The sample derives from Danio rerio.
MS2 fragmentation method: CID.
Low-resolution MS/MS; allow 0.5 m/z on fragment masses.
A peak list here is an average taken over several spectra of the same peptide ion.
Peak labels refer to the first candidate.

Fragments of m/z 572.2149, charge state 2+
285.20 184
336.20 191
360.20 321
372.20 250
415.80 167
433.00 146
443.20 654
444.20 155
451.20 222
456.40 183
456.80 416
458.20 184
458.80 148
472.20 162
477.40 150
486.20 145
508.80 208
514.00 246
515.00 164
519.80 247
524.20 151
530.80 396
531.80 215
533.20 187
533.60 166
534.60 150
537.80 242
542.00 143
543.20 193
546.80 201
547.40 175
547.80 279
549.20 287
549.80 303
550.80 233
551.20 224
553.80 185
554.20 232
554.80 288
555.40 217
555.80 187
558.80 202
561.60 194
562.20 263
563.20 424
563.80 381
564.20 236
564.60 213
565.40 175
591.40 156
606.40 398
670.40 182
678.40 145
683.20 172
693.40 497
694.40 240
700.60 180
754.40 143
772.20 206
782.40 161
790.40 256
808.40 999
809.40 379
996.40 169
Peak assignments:
y(2)+ +HE: 285.20
y(3)+ +S: 372.20
y(4)+ +A: 443.20
y(5)+ +Y: 606.40
y(6)+ +S: 693.40
y(7)+ +D: 808.40
b(3)+ +DGY: 336.20
b(4)+ +D: 451.20
b(7)+ +SYA: 772.20
b(9)+ +SH: 996.40
b(6)-H2O+: 683.20
b(7)-H2O+: 754.40
p-H2O++: 563.20
y(4)+ iso1: 444.20
y(6)+ iso1: 694.40
y(7)+ iso1: 809.40
Candidates, best first:
- DGYDSYASHE - near certain, 99%
PTMs: none; Theoretical neutral mass: 1142.4152 Da; Intensity explained: 34%